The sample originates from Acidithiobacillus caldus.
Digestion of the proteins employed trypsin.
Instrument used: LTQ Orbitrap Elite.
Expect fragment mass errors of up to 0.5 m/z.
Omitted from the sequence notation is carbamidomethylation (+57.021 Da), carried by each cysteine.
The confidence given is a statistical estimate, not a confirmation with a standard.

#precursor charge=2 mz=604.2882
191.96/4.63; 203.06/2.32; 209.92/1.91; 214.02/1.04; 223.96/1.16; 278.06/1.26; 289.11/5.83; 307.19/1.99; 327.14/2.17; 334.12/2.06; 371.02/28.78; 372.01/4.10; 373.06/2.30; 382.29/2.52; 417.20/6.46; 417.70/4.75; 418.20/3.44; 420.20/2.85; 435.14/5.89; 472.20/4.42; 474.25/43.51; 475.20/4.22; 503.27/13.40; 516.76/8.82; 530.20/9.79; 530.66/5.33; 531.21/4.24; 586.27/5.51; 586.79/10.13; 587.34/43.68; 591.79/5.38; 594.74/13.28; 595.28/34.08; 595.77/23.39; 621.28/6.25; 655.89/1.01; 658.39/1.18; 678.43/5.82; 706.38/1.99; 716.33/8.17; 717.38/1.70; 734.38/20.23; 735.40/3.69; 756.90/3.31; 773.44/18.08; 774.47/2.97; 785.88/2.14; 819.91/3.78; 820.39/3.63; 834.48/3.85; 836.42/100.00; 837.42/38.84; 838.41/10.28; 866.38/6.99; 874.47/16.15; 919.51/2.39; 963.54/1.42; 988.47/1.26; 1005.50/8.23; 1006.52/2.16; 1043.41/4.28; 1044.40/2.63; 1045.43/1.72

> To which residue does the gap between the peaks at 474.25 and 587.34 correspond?
Gap of 113.09 observed, consistent with residue mass 113.08 for leucine or isoleucine (L/I).

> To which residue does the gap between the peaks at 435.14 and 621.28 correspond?
Gap: 186.14 | Match: tryptophan (W) | Residue mass: 186.08

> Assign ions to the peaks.
203.06 (b2+); 289.11 (y2+); 334.12 (b3+); 435.14 (b4+); 474.25 (y4+); 475.20 (y4+ isotope); 503.27 (y8++); 587.34 (y5+); 595.28 (p-H2O++); 621.28 (b5+); 716.33 (b6-H2O+); 717.38 (b6-H2O+ isotope); 734.38 (b6+); 735.40 (b6+ isotope); 773.44 (y6+); 774.47 (y6+ isotope); 874.47 (y7+); 919.51 (b8+); 1005.50 (y8+); 1006.52 (y8+ isotope)

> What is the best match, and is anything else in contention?
AMMTWIGQNR (confidence 0.99)